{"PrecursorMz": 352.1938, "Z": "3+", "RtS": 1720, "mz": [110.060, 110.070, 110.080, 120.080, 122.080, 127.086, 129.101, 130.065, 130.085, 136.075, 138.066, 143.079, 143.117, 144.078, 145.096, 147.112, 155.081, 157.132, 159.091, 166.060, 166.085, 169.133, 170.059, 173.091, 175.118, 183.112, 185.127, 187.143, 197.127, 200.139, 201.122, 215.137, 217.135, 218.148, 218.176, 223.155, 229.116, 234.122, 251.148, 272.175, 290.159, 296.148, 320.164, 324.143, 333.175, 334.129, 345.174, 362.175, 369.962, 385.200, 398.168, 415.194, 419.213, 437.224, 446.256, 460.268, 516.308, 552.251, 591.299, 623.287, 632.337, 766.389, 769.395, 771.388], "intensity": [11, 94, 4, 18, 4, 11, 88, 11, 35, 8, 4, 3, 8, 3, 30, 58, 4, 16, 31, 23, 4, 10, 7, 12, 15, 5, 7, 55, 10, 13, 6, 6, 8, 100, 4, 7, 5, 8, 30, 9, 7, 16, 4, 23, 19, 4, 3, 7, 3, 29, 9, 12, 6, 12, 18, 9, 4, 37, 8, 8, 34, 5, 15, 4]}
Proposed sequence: ATIHWLDAK
Posterior probability: 0.99
Molecular formula: C49H75N13O13
Calculated monoisotopic mass: 1053.5607 Da
Error: -1.1 ppm
Intensity explained: 75%
Cleavages seen: 7 of 8
Order not shown by the fragments: A1-T2
Ion assignments:
218.148  y2
110.070  immonium H
129.101  y1-18
147.112  y1
187.143  internal-TI-28
552.251  internal-HWLD
130.085  y1-17
632.337  y5
159.091  immonium W
145.096  a2
251.148  internal-IH
385.200  y6^2+
324.143  internal-HW
333.175  y3
446.256  y4
296.148  internal-HW-28
769.395  y6
200.139  y2-18
437.224  internal-IHW
415.194  internal-WLD
173.091  b2
197.127  internal-TI-18
591.299  b5-18
223.155  internal-IH-28
215.137  internal-TI
419.213  b7^2+
201.122  y2-17
229.116  internal-LD
155.081  b2-18

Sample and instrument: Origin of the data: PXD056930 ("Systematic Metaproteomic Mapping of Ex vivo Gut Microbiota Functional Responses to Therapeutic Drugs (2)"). Experimental condition: organism: human gut metagenome; material: feces (ex vivo cultured gut microbiota). The digesting enzyme was trypsin. Acquisition details: instrument Orbitrap Exploris 480, fragmentation HCD.